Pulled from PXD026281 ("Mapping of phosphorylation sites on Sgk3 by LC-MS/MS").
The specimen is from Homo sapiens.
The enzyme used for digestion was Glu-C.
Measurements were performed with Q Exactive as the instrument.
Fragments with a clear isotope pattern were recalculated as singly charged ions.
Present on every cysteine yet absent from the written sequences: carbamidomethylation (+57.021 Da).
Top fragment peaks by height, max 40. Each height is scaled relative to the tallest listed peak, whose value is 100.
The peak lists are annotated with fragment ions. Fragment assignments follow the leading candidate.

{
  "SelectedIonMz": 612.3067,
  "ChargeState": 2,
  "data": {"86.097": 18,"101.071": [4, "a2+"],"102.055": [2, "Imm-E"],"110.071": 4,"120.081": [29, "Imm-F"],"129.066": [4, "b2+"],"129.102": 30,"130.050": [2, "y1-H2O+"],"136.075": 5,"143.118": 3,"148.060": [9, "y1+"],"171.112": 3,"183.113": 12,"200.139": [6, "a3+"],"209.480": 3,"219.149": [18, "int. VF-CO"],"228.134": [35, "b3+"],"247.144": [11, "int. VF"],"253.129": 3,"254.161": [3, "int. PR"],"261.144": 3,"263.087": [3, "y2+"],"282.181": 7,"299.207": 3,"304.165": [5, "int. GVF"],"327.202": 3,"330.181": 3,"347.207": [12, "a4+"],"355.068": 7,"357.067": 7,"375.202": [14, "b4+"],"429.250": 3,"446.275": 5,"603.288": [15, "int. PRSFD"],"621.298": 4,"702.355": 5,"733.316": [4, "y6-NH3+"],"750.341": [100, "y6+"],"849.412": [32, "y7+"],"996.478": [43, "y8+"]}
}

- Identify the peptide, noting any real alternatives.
    AGVFVPRSFDE: 0.99

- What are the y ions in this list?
  y1, y2, y6, y7 and y8.

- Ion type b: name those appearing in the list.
  b2, b3 and b4.